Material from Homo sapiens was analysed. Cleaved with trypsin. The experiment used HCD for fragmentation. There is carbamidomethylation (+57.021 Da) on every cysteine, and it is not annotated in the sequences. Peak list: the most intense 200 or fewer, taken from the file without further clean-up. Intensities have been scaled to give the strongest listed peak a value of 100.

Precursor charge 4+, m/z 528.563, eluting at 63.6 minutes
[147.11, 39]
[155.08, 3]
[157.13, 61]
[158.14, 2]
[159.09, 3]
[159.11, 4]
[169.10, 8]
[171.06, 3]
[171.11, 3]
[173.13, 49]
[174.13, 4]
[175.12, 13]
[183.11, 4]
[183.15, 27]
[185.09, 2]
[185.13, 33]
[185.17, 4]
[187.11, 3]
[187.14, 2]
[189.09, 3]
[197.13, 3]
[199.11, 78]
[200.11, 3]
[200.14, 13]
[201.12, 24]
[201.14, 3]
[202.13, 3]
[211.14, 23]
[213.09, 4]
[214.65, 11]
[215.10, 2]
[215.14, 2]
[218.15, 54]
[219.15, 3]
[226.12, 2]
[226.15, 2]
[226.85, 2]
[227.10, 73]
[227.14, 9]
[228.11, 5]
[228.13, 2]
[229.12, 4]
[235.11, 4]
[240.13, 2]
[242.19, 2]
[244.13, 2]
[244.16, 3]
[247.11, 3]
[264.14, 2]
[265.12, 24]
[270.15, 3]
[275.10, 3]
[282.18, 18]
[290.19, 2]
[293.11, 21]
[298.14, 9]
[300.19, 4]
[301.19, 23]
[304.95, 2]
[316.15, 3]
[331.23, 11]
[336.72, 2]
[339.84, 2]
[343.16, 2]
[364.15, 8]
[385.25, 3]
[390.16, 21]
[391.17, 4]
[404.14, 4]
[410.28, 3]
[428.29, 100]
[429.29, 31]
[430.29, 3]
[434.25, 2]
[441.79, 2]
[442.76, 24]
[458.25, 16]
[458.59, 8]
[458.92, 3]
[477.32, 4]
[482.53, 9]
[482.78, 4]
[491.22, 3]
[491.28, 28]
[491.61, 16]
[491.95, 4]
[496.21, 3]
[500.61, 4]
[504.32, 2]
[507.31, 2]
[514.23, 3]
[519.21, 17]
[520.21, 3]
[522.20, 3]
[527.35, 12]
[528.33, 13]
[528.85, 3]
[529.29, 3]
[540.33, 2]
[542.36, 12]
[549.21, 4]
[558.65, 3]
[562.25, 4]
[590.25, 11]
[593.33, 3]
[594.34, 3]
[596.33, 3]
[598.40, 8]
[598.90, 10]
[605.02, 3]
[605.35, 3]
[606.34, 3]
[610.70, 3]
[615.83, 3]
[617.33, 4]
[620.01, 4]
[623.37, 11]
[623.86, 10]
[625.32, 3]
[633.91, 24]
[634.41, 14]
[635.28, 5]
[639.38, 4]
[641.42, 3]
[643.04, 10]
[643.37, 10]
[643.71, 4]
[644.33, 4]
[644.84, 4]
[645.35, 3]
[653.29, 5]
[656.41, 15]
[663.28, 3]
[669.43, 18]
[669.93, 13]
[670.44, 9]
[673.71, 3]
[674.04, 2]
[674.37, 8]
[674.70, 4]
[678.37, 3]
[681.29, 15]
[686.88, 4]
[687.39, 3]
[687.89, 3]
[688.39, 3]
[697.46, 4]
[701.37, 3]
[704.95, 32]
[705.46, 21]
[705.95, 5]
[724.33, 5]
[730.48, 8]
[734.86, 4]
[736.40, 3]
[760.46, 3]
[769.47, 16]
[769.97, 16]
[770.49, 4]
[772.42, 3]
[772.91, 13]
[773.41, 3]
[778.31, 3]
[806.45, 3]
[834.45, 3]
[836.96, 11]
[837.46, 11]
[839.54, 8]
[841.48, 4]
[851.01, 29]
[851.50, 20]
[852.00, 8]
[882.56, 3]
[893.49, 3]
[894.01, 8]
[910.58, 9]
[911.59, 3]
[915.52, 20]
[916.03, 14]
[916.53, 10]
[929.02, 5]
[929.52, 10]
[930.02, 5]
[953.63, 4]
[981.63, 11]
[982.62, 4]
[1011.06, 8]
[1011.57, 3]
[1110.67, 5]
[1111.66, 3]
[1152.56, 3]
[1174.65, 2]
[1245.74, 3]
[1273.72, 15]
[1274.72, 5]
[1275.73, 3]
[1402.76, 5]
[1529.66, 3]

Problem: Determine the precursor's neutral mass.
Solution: (m/z − 1.00728) × 4 = 2110.223 Da.

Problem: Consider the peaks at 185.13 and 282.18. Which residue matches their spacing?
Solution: The observed gap, 97.05, agrees with the residue mass of proline (P), 97.05.

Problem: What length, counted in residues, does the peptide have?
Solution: The peptide is 20 residues long.

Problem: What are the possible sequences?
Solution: LAPEYEAAATRLKGIVPLAK
Estimated confidence: confident
Lower-ranked matches: none

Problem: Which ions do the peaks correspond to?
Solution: 428.29 [y_4], 157.13 [a_2], 218.15 [y_2], 147.11 [y_1], 185.13 [b_2], 704.95 [y_14^2], 429.29 [y_4 isotope], 851.01 [y_16^2], 201.12 [y_2-17], 633.91 [y_12^2], 390.16 [internal PEY], 705.46 [y_14^2 isotope], 851.50 [y_16^2 isotope], 915.52 [y_17^2], 669.43 [y_13^2], 282.18 [b_3], 519.21 [internal PEYE], 769.47 [y_15^2], 769.97 [y_15^2 isotope], 634.41 [y_12^2 isotope], 916.03 [y_17^2 isotope], 200.14 [y_2-18], 669.93 [y_13^2 isotope], 590.25 [internal PEYEA], 331.23 [y_3], 214.65 [y_4^2], 643.37 [y_18^3 isotope], 643.04 [y_18^3], 916.53 [y_17^2 2nd isotope], 598.90 [y_11^2 isotope], 298.14 [internal APE], 670.44 [y_13^2 2nd isotope], 482.53 [y_18^4], 598.40 [y_11^2], 852.00 [y_16^2 2nd isotope], 364.15 [internal YEA], 643.71 [y_18^3 2nd isotope], 697.46 [y_7], 482.78 [y_18^4 isotope], 201.14 [y_2-18 isotope], 219.15 [y_2 isotope], 410.28 [y_4-18], 202.13 [y_2-17 isotope], 760.46 [y_15-18^2], 736.40 [b_14^2], 430.29 [y_4 2nd isotope], 520.21 [internal PEYE isotope], 343.16 [internal EAAA], 226.12 [internal AAT-18], 244.13 [internal AAT], 158.14 [a_2 isotope]